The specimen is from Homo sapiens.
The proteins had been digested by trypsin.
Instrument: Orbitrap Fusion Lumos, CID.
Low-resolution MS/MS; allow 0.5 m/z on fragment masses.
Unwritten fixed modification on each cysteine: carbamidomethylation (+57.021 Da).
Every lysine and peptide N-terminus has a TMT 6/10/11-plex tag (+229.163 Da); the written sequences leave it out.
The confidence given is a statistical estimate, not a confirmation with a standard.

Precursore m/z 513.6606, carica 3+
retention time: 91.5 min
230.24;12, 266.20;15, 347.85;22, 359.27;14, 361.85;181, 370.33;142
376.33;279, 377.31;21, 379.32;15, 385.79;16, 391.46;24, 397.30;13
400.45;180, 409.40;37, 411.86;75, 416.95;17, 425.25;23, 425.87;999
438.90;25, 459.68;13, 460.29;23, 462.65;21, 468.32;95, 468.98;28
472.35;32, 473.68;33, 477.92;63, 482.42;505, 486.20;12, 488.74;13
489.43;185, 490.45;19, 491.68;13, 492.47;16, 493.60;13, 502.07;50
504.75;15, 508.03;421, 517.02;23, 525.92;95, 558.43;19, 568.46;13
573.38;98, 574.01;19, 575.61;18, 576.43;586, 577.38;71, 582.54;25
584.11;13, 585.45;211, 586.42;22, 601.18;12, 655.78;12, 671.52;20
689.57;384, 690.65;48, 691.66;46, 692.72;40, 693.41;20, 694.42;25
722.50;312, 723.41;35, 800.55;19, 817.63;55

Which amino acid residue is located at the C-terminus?
Lysine, i.e. K.

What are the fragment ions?
y1 = 376.33, y2 = 489.43, y3 = 576.43, y4 = 689.57, y5 = 817.63, y5²⁺ = 409.40, y6²⁺ = 477.92, b3 = 585.45, b4 = 722.50, b4²⁺ = 361.85, b5²⁺ = 425.87, b6²⁺ = 482.42, y5-H2O²⁺ = 400.45, b8-H2O²⁺ = 573.38, p-H2O³⁺ = 508.03, y1+i = 377.31, y2+i = 490.45, y3+i = 577.38, b3+i = 586.42, y4+i = 690.65, b4+i = 723.41

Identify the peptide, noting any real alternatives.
{"EIIHQLSIK": "99%"}

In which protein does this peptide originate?
E3 ubiquitin-protein ligase UBR2 (UBR2, Q8IWV8), residues 781 to 789.